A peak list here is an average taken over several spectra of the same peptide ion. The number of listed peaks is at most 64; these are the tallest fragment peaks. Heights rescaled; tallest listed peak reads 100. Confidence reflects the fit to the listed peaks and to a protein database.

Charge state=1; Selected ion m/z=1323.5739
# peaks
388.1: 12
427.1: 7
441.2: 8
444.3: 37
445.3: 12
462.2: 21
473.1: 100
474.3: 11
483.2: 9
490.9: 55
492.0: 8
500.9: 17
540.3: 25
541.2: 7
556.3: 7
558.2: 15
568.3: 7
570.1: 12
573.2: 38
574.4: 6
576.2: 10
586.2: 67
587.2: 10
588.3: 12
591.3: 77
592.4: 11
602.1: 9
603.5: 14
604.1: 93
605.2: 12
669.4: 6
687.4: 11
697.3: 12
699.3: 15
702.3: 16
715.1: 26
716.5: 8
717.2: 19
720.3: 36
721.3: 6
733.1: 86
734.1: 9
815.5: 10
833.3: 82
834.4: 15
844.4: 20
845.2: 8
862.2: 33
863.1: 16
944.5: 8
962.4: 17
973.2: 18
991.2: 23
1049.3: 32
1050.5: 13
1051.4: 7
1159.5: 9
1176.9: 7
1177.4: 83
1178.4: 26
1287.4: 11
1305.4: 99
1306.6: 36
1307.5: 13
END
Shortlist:
1. Q[Gln->pyro-Glu]YSELEEEWK [very strong, 99%]
Modified residues: cyclisation to pyroglutamate on Q1; Explained intensity: 75%; Bonds covered: 8 of 9; From protein: Chaperone protein ClpB (clpB, P63284); Protein positions: 454-463; Stretches of unproven order: Q1-Y2
Explained peaks:
473.1,b4-H2O
1305.4,prec-H2O
604.1,b5
733.1,b6
1177.4,b9
833.3,y6
591.3,y4
586.2,b5-H2O
490.9,b4
573.2,y4-H2O
720.3,y5
862.2,b7
1049.3,y8
1178.4,b9 M+1
715.1,b6-H2O
991.2,b8
462.2,y3
844.4,b7-H2O
973.2,b8-H2O
962.4,y7
702.3,y5-H2O
863.1,b7 M+1
834.4,y6 M+1
1050.5,y8 M+1
605.2,b5 M+1
474.3,b4-H2O M+1
592.4,y4 M+1
576.2,a5
587.2,b5-H2O M+1
734.1,b6 M+1
1159.5,b9-H2O
492.0,b4 M+1
721.3,y5 M+1

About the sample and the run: Sample origin: Escherichia coli. MS/MS fragmentation: CID. Fragment masses are of low resolution, good to about 0.5 m/z.